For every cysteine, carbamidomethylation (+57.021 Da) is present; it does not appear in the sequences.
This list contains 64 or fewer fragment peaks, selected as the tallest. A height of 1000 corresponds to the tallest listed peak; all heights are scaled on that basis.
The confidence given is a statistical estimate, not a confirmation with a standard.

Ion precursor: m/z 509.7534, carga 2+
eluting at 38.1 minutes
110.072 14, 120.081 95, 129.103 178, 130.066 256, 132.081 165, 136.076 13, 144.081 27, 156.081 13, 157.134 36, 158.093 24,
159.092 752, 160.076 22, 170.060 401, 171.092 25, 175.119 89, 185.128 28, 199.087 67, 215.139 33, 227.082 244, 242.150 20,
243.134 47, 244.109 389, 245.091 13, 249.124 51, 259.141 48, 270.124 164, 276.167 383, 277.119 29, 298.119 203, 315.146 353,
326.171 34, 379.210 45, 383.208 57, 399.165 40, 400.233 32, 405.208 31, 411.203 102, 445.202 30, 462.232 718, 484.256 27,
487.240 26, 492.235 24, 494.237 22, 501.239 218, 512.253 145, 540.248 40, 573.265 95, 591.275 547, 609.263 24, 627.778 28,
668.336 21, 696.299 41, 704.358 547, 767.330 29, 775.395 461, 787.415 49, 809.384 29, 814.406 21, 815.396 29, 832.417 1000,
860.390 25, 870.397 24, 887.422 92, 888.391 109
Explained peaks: 832.417 -> y8, 159.092 -> immonium W, 462.232 -> y4, 591.275 -> y5, 704.358 -> y6, 775.395 -> y7, 244.109 -> b2, 276.167 -> y2, 315.146 -> b3, 501.239 -> p-NH3 2+, 573.265 -> y5-H2O, 175.119 -> y1, 259.141 -> y2-NH3, 243.134 -> int. LE, 157.134 -> int. AL-CO, 215.139 -> int. LE-CO, 405.208 -> y3, 445.202 -> y4-NH3, 815.396 -> y8-NH3, 185.128 -> int. AL, 158.093 -> y1-NH3, 814.406 -> y8-H2O, 242.150 -> int. GAL
Matches:
* WGALEGETR (prob. 0.99)
PTMs: none; Chemical formula: C44H67N13O15; Monoisotopic mass: 1017.4880 Da; Error: +4.2 ppm; Bonds covered: 8 of 8; From protein: Plastin-2 (LCP1, P13796); Taxon: Homo sapiens; Order not shown by the fragments: none

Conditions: The sample analysed here came from Homo sapiens. The spectra were recorded with HCD fragmentation.